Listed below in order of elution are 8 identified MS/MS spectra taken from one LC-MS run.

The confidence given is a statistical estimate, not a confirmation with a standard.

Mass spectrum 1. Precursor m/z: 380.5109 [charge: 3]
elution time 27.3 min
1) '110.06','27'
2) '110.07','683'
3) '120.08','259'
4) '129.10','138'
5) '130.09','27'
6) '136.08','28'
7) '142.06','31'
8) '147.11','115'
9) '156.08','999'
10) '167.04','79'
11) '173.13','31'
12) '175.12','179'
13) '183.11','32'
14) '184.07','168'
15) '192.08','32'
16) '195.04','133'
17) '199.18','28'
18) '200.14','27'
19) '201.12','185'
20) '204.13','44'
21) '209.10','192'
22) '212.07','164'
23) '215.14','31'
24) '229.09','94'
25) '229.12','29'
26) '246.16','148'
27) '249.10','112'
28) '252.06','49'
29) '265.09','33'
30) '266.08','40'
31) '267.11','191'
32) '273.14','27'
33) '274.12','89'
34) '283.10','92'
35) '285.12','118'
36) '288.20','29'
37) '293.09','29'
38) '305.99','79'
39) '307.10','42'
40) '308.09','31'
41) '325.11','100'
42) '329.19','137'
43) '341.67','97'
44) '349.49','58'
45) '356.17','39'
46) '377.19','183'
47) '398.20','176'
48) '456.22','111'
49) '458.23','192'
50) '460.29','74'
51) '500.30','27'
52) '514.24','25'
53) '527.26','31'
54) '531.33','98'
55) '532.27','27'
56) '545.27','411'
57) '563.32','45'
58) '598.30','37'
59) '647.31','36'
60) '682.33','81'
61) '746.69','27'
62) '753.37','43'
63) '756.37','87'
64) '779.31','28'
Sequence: NNGTAHFLEH (confidence 0.99)
Annotated peaks: y1 = 156.08; y2 = 285.12; y3 = 398.20; y4 = 545.27; y4++ = 273.14; y5 = 682.33; y5++ = 341.67; y6 = 753.37; y6++ = 377.19; y8++ = 456.22; b2 = 229.09; y2-H2O = 267.11; y4-H2O = 527.26; b2-NH3 = 212.07; internal AH = 209.10; internal AHF = 356.17; immonium H = 110.07; immonium F = 120.08

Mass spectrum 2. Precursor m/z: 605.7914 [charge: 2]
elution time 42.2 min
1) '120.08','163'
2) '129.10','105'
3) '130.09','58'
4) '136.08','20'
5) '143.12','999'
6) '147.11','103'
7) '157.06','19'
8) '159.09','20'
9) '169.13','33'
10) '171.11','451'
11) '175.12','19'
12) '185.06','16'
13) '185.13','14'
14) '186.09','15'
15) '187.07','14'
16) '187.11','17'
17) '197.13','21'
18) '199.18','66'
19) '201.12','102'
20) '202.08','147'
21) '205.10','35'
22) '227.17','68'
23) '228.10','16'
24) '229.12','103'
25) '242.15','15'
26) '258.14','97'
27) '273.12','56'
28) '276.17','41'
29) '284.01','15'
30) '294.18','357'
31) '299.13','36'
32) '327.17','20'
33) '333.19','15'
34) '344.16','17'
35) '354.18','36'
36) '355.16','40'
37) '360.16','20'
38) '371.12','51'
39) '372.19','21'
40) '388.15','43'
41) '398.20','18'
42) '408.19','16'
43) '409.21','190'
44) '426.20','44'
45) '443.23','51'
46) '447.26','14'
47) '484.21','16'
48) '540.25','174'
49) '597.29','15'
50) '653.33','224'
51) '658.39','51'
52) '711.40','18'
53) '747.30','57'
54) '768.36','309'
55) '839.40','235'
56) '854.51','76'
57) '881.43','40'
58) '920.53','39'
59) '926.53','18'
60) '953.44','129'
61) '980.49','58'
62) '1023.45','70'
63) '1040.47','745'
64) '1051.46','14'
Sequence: AVSNADLMDFK (confidence 0.99)
Annotated peaks: y1 = 147.11; y2 = 294.18; y3 = 409.21; y4 = 540.25; y5 = 653.33; y5++ = 327.17; y6 = 768.36; y7 = 839.40; y8 = 953.44; y9 = 1040.47; b2 = 171.11; b3 = 258.14; b4 = 372.19; b5 = 443.23; y1-H2O = 129.10; y1-NH3 = 130.09; y2-H2O = 276.17; y9-NH3 = 1023.45; b4-H2O = 354.18; b4-NH3 = 355.16; b5-NH3 = 426.20; a2 = 143.12; internal NA = 186.09; internal AD = 187.07; internal VS = 187.11; internal DL-CO = 201.12; internal SN = 202.08; internal DL = 229.12; internal SNA = 273.12; internal DLM = 360.16; internal SNAD = 388.15; immonium F = 120.08

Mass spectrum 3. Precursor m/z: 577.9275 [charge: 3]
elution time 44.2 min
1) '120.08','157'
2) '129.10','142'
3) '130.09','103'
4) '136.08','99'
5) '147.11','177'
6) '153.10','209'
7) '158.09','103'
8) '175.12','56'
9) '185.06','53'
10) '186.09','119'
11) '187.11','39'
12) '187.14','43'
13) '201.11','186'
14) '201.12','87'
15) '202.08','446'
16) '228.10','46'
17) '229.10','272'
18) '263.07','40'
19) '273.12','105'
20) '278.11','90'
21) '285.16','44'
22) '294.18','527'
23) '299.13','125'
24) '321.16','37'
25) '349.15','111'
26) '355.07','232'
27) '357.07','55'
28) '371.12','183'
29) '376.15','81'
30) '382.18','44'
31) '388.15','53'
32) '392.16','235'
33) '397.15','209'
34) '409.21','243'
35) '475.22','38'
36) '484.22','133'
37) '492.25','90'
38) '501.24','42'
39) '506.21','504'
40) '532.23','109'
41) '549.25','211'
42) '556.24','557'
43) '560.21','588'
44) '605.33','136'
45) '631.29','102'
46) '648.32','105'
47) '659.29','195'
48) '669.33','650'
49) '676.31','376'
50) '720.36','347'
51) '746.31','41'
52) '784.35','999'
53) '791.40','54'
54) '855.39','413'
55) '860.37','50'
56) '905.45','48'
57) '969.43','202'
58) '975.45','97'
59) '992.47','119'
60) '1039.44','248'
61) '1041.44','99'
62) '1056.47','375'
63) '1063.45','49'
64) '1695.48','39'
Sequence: PMYNAVSNADLM[+15.9949]DFK (confidence 0.99)
Annotated peaks: y1 = 147.11; y2 = 294.18; y3 = 409.21; y4 = 556.24; y5 = 669.33; y6 = 784.35; y7 = 855.39; y8 = 969.43; y9 = 1056.47; b2 = 229.10; b3 = 392.16; b4 = 506.21; b6 = 676.31; b10 = 1063.45; y1-H2O = 129.10; y1-NH3 = 130.09; y5-CH4SO = 605.33; y6-CH4SO = 720.36; y9-CH4SO = 992.47; y9-NH3 = 1039.44; b5-NH3 = 560.21; b6-NH3 = 659.29; b7-NH3 = 746.31; a2 = 201.11; a6 = 648.32; internal NA-CO = 158.09; internal NA = 186.09; internal VS = 187.11; internal SN = 202.08; internal M[+15.9949]D = 263.07; internal SNA = 273.12; internal YN = 278.11; internal NAV = 285.16; internal YNA = 349.15; internal DLM[+15.9949] = 376.15; internal SNAD = 388.15; immonium F = 120.08; immonium Y = 136.08

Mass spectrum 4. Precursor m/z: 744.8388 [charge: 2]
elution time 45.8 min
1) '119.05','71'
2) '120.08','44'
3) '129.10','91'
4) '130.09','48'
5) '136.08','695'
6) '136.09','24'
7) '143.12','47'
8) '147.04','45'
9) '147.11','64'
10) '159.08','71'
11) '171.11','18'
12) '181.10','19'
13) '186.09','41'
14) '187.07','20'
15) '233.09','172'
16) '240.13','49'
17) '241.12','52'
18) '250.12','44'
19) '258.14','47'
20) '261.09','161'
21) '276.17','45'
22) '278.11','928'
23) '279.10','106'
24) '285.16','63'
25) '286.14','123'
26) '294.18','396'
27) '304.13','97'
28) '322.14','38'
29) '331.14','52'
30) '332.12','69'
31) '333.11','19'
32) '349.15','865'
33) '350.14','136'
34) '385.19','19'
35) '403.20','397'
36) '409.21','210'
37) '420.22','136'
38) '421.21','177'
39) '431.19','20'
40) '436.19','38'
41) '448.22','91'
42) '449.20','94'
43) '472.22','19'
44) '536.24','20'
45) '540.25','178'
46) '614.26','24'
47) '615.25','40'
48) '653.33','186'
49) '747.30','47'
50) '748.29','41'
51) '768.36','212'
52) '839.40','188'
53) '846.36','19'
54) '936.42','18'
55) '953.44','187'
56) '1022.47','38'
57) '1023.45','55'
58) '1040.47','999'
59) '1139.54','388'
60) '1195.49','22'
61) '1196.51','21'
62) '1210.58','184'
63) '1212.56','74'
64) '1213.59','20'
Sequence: YNAVSNADLMDFK via the M+1 peak (confidence 0.90)
Annotated peaks: y1 = 147.11; y2 = 294.18; y3 = 409.21; y4 = 540.25; y5 = 653.33; y6 = 768.36; y7 = 839.40; y8 = 953.44; y9 = 1040.47; y10 = 1139.54; y11 = 1210.58; b2 = 278.11; b3 = 349.15; b4 = 448.22; y1-H2O = 129.10; y1-NH3 = 130.09; y2-H2O = 276.17; y8-NH3 = 936.42; y9-NH3 = 1023.45; b2-NH3 = 261.09; b3-H2O = 331.14; b3-NH3 = 332.12; b4-NH3 = 431.19; a2 = 250.12; a4 = 420.22; internal AV-CO = 143.12; internal AD-CO = 159.08; internal AV = 171.11; internal NA = 186.09; internal AD = 187.07; internal AVS-H2O = 240.13; internal AVS = 258.14; internal NAV = 285.16; immonium F = 120.08; immonium Y = 136.08

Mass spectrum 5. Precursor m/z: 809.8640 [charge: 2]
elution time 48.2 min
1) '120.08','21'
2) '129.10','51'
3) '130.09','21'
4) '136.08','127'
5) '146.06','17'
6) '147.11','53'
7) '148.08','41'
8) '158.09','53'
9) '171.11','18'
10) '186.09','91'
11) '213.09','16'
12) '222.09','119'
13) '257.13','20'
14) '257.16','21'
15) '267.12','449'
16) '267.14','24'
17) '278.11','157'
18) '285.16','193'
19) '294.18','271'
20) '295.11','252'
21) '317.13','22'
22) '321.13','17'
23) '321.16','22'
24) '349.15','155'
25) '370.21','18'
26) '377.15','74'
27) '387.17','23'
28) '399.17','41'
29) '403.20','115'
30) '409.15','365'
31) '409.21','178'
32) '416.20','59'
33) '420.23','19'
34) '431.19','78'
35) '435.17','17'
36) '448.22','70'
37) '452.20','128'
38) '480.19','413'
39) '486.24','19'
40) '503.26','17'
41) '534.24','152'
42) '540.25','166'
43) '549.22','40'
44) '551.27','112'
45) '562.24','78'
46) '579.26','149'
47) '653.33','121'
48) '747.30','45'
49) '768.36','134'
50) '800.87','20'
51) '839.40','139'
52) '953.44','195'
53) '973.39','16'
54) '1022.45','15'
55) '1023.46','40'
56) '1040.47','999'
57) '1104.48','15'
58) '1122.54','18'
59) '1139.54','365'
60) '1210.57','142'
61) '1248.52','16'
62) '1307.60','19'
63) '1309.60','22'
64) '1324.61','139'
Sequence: MYNAVSNADLMDFK (confidence 0.99)
Annotated peaks: y1 = 147.11; y2 = 294.18; y3 = 409.21; y4 = 540.25; y5 = 653.33; y6 = 768.36; y7 = 839.40; y8 = 953.44; y9 = 1040.47; y10 = 1139.54; y11 = 1210.57; y12 = 1324.61; b2 = 295.11; b3 = 409.15; b4 = 480.19; b5 = 579.26; y1-H2O = 129.10; y1-NH3 = 130.09; y9-H2O = 1022.45; y12-NH3 = 1307.60; b5-NH3 = 562.24; a2 = 267.12; a4 = 452.20; a5 = 551.27; parent-H2O++ = 800.87; internal NA-CO = 158.09; internal AV = 171.11; internal NA = 186.09; internal YN = 278.11; internal NAV = 285.16; internal YNA = 349.15; internal ADLM = 431.19; internal YNAV = 448.22; immonium F = 120.08; immonium Y = 136.08

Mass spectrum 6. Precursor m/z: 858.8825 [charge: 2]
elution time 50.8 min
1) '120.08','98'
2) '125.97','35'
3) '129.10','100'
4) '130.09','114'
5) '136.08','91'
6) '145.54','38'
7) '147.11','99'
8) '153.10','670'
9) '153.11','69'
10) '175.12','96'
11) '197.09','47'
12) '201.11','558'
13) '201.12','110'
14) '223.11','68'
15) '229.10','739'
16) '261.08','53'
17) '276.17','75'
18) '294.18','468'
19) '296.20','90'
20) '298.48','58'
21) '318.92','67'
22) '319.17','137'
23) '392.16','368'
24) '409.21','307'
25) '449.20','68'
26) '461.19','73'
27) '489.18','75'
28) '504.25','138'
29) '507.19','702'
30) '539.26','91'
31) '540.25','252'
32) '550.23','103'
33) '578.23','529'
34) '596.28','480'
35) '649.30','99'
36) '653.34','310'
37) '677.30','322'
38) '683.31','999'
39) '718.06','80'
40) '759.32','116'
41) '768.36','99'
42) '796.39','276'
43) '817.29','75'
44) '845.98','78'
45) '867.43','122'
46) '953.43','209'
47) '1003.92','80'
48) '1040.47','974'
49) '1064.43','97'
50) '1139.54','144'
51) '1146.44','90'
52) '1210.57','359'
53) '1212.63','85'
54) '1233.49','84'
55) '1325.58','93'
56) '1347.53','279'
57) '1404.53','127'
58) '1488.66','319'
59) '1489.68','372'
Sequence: PMYN[+0.9840]AVSNADLMDFK (confidence 0.99)
Annotated peaks: y1 = 147.11; y2 = 294.18; y3 = 409.21; y4 = 540.25; y5 = 653.34; y6 = 768.36; y8 = 953.43; y9 = 1040.47; y10 = 1139.54; y11 = 1210.57; y13 = 1488.66; b2 = 229.10; b3 = 392.16; b4 = 507.19; b5 = 578.23; b6 = 677.30; b10 = 1064.43; y1-H2O = 129.10; y1-NH3 = 130.09; y2-H2O = 276.17; b4-H2O = 489.18; a2 = 201.11; a5 = 550.23; a6 = 649.30; immonium F = 120.08; immonium Y = 136.08; y13 13C = 1489.68

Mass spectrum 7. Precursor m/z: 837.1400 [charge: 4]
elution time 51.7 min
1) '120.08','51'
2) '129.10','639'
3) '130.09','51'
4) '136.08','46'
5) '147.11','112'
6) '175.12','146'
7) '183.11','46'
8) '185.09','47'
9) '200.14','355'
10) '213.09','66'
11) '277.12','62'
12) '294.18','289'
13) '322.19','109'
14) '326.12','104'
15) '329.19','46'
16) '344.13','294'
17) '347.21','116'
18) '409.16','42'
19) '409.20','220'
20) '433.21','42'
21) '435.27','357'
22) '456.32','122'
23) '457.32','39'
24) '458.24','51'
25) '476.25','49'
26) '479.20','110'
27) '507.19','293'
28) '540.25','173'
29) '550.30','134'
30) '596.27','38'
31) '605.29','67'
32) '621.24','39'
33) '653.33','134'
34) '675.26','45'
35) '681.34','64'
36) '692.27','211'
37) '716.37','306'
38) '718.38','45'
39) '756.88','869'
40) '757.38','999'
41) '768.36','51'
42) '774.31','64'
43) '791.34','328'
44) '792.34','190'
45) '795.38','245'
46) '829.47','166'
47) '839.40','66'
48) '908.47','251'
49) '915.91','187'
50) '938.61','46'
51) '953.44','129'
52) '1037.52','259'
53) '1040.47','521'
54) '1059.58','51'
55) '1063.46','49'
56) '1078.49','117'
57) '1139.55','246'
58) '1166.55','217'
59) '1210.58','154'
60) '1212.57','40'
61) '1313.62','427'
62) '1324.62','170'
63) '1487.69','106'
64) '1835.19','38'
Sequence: [+42.0106]-ESFYEGEDFSETLTRAKFEELNMDLFR (confidence 0.90)
Annotated peaks: y1 = 175.12; y2 = 322.19; y3 = 435.27; y4 = 550.30; y5 = 681.34; y6 = 795.38; y7 = 908.47; y8 = 1037.52; y9 = 1166.55; y10 = 1313.62; y12++ = 756.88; y22++ = 1324.62; internal TRA = 329.19; internal AKF = 347.21; internal AKFE = 476.25; immonium F = 120.08; immonium Y = 136.08; y12++ 13C = 757.38

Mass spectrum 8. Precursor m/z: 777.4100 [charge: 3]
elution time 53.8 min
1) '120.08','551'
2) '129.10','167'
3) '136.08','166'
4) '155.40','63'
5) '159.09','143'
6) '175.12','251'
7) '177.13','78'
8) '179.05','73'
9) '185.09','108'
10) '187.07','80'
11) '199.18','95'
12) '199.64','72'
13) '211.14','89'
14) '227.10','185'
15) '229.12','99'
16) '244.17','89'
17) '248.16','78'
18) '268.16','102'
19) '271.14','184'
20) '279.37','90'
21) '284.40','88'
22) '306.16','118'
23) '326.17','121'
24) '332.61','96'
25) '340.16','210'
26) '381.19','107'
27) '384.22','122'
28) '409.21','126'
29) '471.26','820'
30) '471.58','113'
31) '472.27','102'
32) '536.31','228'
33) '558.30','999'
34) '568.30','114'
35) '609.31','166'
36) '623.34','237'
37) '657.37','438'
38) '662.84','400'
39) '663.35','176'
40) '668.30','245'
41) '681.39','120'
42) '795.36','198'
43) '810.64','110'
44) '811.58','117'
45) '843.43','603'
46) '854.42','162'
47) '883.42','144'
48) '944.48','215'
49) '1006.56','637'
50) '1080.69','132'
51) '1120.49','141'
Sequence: AGAALSPLPEVPPWTGEVSPAQR (confidence 0.99)
Annotated peaks: y1 = 175.12; y5 = 558.30; y6 = 657.37; y8 = 843.43; y9 = 944.48; y12++ = 662.84; b4 = 271.14; b5 = 384.22; b6 = 471.26; b7 = 568.30; b8 = 681.39; b11 = 1006.56; internal SP = 185.09; internal GE = 187.07; internal PL = 211.14; internal PE = 227.10; internal EV = 229.12; internal PEV = 326.17; internal PPW = 381.19; internal PPWTGE = 668.30; immonium W = 159.09

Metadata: Organism of origin: Homo sapiens. These are HCD spectra.